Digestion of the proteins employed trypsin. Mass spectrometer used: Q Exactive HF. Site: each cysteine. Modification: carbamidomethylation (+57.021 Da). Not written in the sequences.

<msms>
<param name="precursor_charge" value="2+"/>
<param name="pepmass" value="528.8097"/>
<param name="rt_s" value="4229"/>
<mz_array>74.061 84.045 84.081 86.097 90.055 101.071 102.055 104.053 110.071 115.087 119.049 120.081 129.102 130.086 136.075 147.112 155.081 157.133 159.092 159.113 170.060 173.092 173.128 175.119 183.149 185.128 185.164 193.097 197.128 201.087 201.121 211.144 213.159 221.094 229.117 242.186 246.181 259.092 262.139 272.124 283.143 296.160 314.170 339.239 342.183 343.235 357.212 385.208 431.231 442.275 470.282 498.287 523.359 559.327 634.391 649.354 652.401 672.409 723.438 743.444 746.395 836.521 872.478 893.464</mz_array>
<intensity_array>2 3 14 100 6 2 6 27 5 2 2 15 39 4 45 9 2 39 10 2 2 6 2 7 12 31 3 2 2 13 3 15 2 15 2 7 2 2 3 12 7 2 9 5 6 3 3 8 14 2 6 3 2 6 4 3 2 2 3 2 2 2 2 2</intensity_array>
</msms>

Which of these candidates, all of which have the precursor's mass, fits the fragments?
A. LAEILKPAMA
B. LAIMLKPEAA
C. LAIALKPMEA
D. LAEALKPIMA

Select D (LAEALKPIMA). How many b and y ions match? 7 for A, 3 for B, 3 for C and 13 for D.

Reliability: almost certain, 99%
Annotation: 86.097 is immonium L/I, 157.133 is a(2), 185.128 is b(2), 104.053 is immonium M, 221.094 is y(2), 211.144 is int PI, 431.231 is y(4), 84.081 is immonium K-NH3, 201.087 is int AE, 272.124 is int AEA, 183.149 is int PI-CO, 314.170 is b(3), 385.208 is b(4), 242.186 is int LK, 90.055 is y(1), 342.183 is int PIM, 102.055 is immonium E, 559.327 is y(5), 173.092 is int AE-CO, 339.239 is int LKP, 357.212 is a(4), 723.438 is b(7), 84.045 is immonium E-H2O, 498.287 is b(5), 743.444 is y(7), 836.521 is b(8), 872.478 is y(8), 672.409 is y(6), 296.160 is b(3)-H2O